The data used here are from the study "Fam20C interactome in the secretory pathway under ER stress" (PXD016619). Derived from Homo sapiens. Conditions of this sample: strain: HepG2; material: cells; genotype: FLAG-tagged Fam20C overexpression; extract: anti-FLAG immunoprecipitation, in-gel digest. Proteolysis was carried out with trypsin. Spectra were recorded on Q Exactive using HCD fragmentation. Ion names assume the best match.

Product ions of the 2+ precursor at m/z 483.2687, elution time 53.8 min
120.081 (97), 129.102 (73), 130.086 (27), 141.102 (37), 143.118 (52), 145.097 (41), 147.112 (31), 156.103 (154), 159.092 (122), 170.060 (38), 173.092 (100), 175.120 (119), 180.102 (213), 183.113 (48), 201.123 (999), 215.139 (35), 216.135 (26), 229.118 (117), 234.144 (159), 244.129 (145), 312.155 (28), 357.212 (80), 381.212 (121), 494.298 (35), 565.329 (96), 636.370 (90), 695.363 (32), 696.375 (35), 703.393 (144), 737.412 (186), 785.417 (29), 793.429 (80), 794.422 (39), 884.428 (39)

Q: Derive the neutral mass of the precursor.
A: 964.523 Da; that is (m/z − 1.00728) times 2.

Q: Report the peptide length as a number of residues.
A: 9 amino acid residues.

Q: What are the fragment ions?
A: {"201.123": "a(2)", "737.412": "y(7)", "234.144": "y(2)", "244.129": "int(TAA)", "381.212": "y(3)", "229.118": "b(2)", "173.092": "int(TA)", "120.081": "imm. F", "565.329": "y(5)", "636.370": "y(6)", "357.212": "int(ITAA)", "129.102": "y(1)-H2O", "145.097": "int(TA-CO)", "494.298": "y(4)", "215.139": "int(IT)", "147.112": "y(1)", "312.155": "b(3)-H2O", "130.086": "y(1)-NH3", "216.135": "y(2)-H2O"}

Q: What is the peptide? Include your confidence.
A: DITAALFSK - confident

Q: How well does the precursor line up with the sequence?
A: Against the calculated m/z of 483.2687, the error is -0.1 ppm.